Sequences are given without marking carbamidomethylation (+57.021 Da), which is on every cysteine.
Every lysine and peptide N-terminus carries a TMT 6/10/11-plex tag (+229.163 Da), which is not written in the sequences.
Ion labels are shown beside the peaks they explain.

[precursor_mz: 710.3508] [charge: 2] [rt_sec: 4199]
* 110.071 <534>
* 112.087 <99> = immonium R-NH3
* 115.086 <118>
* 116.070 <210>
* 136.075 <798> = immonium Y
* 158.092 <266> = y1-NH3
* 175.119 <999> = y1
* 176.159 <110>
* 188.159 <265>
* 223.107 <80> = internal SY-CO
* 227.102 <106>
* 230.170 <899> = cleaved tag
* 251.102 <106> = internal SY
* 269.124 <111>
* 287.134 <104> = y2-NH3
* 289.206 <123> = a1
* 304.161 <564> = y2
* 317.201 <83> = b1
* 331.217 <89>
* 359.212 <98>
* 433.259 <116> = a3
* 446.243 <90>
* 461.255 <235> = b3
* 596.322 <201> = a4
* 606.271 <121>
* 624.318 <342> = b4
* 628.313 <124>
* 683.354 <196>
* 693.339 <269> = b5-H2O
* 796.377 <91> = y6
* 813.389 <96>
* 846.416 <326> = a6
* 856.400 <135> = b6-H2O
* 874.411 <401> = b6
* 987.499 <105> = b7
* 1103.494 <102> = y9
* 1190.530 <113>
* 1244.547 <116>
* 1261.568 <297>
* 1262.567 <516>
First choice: SGSYSYLEER
ID confidence: 0.99
Other possibilities: n/a
PTMs: only the fixed ones; Formula: C59[13C]4H95N14[15N]O22; Calculated mass: 1418.6881 Da; Error: -0.7 ppm; Share of listed intensity explained: 66%; Cleavages seen: 7 of 9; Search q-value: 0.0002; Neutral mass: 1418.687 Da; Stretches of unproven order: G2-S3, S5-Y6

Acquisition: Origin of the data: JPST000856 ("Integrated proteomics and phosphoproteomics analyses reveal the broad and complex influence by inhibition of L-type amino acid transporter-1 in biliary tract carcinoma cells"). The sample material stems from Homo sapiens. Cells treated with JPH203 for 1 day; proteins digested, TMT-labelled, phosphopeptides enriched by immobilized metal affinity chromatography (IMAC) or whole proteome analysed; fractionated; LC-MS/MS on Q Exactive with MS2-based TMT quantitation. Sample details: strain: KKU-213; material: biliary tract cancer cells; extract: whole proteome. The proteins were cleaved with trypsin. The instrument was Q Exactive.